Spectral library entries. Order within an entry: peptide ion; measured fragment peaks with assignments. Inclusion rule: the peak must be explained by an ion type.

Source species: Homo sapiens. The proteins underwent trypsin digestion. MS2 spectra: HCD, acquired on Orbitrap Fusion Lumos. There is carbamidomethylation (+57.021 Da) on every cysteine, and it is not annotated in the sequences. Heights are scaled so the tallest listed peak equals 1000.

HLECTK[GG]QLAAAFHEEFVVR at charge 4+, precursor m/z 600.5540
175.119 [218] = y1
251.149 [349] = b2
442.214 [175] = b6++
458.239 [390] = y7++
567.287 [344] = y9++
584.277 [187] = b14+++
602.809 [278] = y10++
638.330 [1000] = y11++
641.278 [212] = b5
649.364 [295] = y5
694.869 [642] = y12++
749.892 [332] = y13-H2O++
750.387 [606] = y13-NH3++
758.899 [267] = y13++
778.412 [600] = y6
883.414 [176] = b6
915.465 [422] = y7
1062.522 [310] = y8
1133.581 [237] = y9
1204.594 [251] = y10
Est. probability: 99%

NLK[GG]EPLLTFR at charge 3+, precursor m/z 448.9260
120.080 [121] = immonium F
175.118 [177] = y1
200.139 [364] = a2
211.145 [75] = int(PL)
228.133 [96] = b2
305.161 [101] = y2-NH3
322.187 [144] = y2
372.188 [111] = int(K[GG]E)
423.235 [717] = y3
536.320 [1000] = y4
582.326 [107] = int(LK[GG]EP)
649.404 [181] = y5
746.457 [429] = y6
875.493 [84] = y7
Est. probability: 99%